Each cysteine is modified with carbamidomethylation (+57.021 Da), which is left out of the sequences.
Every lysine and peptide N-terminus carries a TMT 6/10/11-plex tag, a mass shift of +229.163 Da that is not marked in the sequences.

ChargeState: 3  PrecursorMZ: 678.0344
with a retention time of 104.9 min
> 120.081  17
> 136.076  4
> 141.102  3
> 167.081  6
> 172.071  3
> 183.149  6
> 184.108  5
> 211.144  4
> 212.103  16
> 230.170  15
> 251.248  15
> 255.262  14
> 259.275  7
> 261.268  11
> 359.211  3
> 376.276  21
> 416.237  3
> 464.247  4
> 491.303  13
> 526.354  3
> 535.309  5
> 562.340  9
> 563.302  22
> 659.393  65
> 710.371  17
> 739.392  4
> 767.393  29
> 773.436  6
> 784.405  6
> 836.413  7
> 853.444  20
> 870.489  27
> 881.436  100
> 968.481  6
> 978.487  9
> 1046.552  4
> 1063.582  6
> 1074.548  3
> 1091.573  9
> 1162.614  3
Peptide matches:
  EGFFGNPLAPNPADK: high, 99%
PTMs: only the fixed ones
Calculated monoisotopic mass: 2031.0831 Da
Precursor mass error: -0.9 ppm
Intensity explained: 82%
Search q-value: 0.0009
From protein: Laminin subunit gamma-1 (Lamc1, P02468)
Residues: 864-878
Peak annotations: 120.08 [imm. F], 172.07 [int. GN], 183.15 [int. PL-CO], 184.11 [int. NP-CO], 211.14 [int. PL], 212.10 [int. NP], 230.17 [intact tag], 359.21 [b1], 376.28 [y1], 416.24 [b2], 491.30 [y2], 535.31 [a3], 562.34 [y3], 563.30 [b3], 659.39 [y4], 710.37 [b4], 767.39 [b5], 773.44 [y5], 853.44 [a6], 870.49 [y6], 881.44 [b6], 978.49 [b7], 1063.58 [a8], 1074.55 [b8-NH3], 1091.57 [b8], 1162.61 [b9]

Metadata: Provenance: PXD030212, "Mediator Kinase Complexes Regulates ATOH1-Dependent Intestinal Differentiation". The material is from Mus musculus. Sample details: material: small intestinal organoids. Protein cleavage by trypsin. Mass spectrometer: Orbitrap Exploris 480.